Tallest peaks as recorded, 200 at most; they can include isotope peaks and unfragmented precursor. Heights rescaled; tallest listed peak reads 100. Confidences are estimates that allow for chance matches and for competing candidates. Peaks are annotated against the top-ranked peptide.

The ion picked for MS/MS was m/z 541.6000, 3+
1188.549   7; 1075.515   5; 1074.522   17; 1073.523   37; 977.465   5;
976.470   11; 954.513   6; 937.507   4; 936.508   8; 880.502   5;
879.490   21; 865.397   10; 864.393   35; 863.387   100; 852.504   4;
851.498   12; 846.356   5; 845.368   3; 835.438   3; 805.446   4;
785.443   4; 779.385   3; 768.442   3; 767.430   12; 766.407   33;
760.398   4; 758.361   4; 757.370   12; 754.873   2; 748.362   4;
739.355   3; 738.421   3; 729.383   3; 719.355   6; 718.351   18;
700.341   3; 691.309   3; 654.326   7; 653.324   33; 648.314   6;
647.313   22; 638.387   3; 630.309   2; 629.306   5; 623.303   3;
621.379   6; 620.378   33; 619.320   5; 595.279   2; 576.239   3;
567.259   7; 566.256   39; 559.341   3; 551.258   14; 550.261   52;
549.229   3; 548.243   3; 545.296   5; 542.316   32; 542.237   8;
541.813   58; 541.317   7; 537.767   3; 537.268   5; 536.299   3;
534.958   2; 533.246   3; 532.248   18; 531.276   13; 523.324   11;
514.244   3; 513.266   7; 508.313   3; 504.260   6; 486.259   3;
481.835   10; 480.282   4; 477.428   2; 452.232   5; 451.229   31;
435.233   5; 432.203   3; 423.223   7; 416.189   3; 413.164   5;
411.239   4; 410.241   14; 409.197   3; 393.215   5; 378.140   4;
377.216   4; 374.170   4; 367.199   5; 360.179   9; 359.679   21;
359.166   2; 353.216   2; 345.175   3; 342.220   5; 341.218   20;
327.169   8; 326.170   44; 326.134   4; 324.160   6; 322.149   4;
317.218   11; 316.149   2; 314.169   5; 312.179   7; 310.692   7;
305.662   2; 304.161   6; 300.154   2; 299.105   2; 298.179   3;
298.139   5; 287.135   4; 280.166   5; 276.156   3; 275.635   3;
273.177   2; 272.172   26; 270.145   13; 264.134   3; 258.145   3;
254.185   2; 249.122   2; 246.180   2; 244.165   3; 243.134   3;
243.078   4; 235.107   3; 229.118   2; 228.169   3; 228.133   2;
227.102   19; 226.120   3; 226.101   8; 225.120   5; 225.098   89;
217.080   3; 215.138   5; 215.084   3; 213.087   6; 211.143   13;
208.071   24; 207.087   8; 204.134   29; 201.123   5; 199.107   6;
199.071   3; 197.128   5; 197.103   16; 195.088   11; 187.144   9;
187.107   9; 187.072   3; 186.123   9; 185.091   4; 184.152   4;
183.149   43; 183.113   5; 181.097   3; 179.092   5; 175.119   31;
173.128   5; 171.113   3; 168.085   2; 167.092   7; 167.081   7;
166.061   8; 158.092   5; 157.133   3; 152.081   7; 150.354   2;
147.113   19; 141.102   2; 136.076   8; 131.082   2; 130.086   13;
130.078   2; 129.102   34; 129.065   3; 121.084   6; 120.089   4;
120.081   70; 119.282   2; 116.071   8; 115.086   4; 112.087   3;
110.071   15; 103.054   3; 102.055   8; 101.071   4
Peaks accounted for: 175.119 is y1 +R, 304.161 is y2 +E, 451.229 is y3 +F, 226.120 is y3^2, 566.256 is y4 +D, 748.362 is y6 +T[Dehydrated]V, 863.387 is y7 +D, 976.470 is y8 +I, 1073.523 is y9 +P, 537.268 is y9^2, 1188.549 is y10 +D, 225.098 is b2 +SH, 322.149 is b3 +P, 435.233 is b4 +L, 550.261 is b5 +D, 275.635 is b5^2, 647.313 is b6 +P, 324.160 is b6^2, 760.398 is b7 +I, 158.092 is y1-17, 287.135 is y2-17, 548.243 is y4-18, 549.229 is y4-17, 846.356 is y7-17, 207.087 is b2-18, 532.248 is b5-18, 629.306 is b6-18, 197.103 is a2, 619.320 is a6, 183.113 is int. T[Dehydrated]V, 183.149 is int. PL-28, 185.091 is int. DP-28, 199.071 is int. DT[Dehydrated], 201.123 is int. LD-28, 211.143 is int. PL, 213.087 is int. DP, 229.118 is int. LD, 298.139 is int. DT[Dehydrated]V, 326.170 is int. PLD, 413.164 is int. DT[Dehydrated]VD, 423.223 is int. PLDP, 623.303 is int. PIDT[Dehydrated]VD, 102.055 is imm(E), 110.071 is imm(H), 112.087 is imm(R-17), 120.081 is imm(F), 121.084 is imm(F)+i, 184.152 is int. PL-28+i, 226.101 is b2+i, 452.232 is y3+i, 537.767 is y9^2+i, 567.259 is y4+i, 630.309 is b6-18+i, 648.314 is b6+i, 864.393 is y7+i, 865.397 is y7+2i, 977.465 is y8+i, 1074.522 is y9+i
Rank 1: SHPLDPIDT[Dehydrated]VDFER
Estimated confidence: toss-up
Not ruled out: SHPLDPID[Dehydrated]TVDFER - long shot
The fragments leave the site open.
Protein match: Glutamine--tRNA ligase (QARS1, P47897)
Location: 96-109
Organism: Homo sapiens
Precursor neutral mass: 1621.778 Da

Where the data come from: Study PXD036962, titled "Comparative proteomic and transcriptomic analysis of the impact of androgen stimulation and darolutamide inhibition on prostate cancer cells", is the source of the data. This sample is of Homo sapiens origin. Experimental condition: strain: VCaP; material: prostate cancer cell line. Protease for the digest: trypsin. For these measurements the instrument was Q Exactive Plus and fragmentation was done by HCD.